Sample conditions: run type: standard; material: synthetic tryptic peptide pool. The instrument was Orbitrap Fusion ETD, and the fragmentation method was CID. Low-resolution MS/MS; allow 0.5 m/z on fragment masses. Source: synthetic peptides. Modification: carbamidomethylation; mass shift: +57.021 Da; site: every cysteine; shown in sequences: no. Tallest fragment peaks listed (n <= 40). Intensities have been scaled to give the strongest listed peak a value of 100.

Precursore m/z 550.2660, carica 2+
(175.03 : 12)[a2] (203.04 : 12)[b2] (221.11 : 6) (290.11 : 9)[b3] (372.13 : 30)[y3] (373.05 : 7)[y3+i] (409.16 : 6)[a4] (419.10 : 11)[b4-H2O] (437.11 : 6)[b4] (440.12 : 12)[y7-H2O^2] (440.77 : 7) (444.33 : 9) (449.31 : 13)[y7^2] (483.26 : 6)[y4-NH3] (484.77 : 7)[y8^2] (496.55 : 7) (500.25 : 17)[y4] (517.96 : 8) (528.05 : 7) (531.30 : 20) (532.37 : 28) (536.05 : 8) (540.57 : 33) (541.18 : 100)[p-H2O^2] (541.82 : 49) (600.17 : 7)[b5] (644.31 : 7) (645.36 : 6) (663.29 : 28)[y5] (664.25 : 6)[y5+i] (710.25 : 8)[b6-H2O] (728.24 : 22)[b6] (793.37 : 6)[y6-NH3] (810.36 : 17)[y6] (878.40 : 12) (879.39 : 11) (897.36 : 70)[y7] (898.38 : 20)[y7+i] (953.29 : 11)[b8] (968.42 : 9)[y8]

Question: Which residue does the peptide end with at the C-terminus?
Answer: K = lysine.

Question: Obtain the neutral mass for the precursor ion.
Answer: 1098.517 Da, obtained as 2 × (m/z − 1.00728).

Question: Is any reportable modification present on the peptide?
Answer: No modification to report.

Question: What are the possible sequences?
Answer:
- MASFYQPQK - confident